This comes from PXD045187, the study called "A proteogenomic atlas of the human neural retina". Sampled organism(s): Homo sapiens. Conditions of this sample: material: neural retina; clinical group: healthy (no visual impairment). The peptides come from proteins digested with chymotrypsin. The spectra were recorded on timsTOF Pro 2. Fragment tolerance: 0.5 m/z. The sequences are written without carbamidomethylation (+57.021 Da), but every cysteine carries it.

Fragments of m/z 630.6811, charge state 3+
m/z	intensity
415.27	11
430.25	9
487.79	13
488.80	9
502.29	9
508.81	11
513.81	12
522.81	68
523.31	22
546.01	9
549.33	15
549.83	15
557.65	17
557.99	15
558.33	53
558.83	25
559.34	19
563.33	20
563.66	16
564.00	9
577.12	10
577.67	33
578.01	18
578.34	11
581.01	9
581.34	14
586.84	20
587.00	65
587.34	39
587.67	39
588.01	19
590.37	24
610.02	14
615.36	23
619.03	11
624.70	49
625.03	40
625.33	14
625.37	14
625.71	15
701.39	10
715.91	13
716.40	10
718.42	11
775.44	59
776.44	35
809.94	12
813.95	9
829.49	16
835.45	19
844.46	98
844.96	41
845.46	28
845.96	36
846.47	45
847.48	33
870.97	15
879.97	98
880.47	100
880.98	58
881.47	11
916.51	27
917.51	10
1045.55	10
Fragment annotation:
y6	590.37
y7	718.42
y8	775.44
y9	846.47
y10(2+)	487.79
b5	615.36
b6	716.40
b7	829.49
b8	916.51
b9(2+)	522.81
b10(2+)	558.33
b11(2+)	587.00
b16(2+)	844.46
b17(2+)	880.47
y7-17	701.39
b11-18(2+)	578.01
prec-18(3+)	624.70
y8 iso1	776.44
b8 iso1	917.51
Plausible peptides:
#1 KKTQETLSQAGQKTSAAL	0.99
Mods: none; Chemical formula: C79H140N24O29; Monoisotopic mass: 1889.0218 Da; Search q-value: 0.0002; Protein: Tumor protein D54 (TPD52L2, O43399); Position in protein: 127-144; Organism: Homo sapiens; Order taken from the database: K1-E5, K13-A16